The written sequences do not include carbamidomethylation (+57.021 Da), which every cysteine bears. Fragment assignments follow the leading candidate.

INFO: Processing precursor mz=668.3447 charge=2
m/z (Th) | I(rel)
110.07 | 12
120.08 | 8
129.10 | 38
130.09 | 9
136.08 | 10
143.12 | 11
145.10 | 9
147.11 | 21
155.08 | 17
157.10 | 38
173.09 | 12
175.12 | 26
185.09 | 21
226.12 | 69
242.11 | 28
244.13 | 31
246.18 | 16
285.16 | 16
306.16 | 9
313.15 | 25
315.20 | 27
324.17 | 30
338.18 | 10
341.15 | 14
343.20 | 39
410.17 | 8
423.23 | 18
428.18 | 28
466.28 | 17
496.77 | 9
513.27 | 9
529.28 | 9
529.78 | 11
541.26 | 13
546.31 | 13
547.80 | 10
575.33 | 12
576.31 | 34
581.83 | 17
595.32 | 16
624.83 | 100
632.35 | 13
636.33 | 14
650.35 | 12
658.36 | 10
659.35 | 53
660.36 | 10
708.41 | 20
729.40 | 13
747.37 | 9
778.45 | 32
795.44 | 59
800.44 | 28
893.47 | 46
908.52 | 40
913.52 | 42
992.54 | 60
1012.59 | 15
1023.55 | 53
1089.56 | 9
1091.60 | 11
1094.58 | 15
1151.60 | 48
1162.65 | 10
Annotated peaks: {"y1": 175.12, "y2": 338.18, "y3": 466.28, "y4": 595.32, "y5": 708.41, "y6": 795.44, "y7": 908.52, "y8": 1023.55, "y9": 1094.58, "y9(2+)": 547.80, "y10": 1151.60, "y10(2+)": 576.31, "y11(2+)": 624.83, "b2": 185.09, "b3": 242.11, "b4": 313.15, "b5": 428.18, "b6": 541.26, "b5-H2O": 410.17, "a2": 157.10, "a4": 285.16, "a6": 513.27, "precursor-H2O(2+)": 659.35, "internal-PG": 155.08, "internal-PGA": 226.12, "internal-PGAD": 341.15, "immonium Y": 136.08}
Likeliest peptide: SPGADLSLEKYR
P(correct): 0.90
Also possible: none found
Formula: C58H94N16O20
Calculated mass: 1334.6830 Da
Share of listed intensity explained: 53%
Bonds covered: 11 of 11
Protein match: Peroxisomal acyl-coenzyme A oxidase 3 (ACOX3, O15254)
Taxon: Homo sapiens

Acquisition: The sample analysed here came from Homo sapiens. The study examines how HER2-positive BT-474 breast cancer cells respond to the kinase inhibitor lapatinib and how kinome reprogramming and signalling rewiring arise in an established lapatinib-resistant cell line model. Proteome, kinome and phosphoproteome were profiled by mass spectrometry in three biological replicates. Sample conditions: material: cultured breast cancer cells. Proteins were cut into peptides with trypsin. Fragmentation used: HCD.